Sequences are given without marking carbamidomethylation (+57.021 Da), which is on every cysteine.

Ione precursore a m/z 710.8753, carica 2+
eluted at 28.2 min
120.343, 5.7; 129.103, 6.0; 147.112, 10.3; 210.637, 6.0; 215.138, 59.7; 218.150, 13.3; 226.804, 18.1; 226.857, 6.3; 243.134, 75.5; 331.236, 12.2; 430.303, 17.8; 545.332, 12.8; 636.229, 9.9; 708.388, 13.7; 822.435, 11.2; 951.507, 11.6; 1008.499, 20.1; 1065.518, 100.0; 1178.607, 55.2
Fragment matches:
y1	147.112
y2	218.150
y3	331.236
y4	430.303
y5	545.332
y6	708.388
y7	822.435
y9	1008.499
y10	1065.518
y11	1178.607
b2	243.134
y1-H2O	129.103
a2	215.138
Best candidate: IELGGENYDVIAK, 0.90
Calculated mass: 1419.7246 Da
Bond coverage: 10 of 12

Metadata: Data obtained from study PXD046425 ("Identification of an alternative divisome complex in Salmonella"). The sample comes from Salmonella enterica subsp. enterica serovar Typhimurium str. SL1344. The sample: strain: SL1344; material: membrane protein pull-down; genotype: deletion of PBP3SAL; medium: LB pH 4.6; time: mid-exponential phase; extract: NP-40 solubilised membrane proteins. The sample was digested using trypsin. Source instrument: Orbitrap Exploris 240.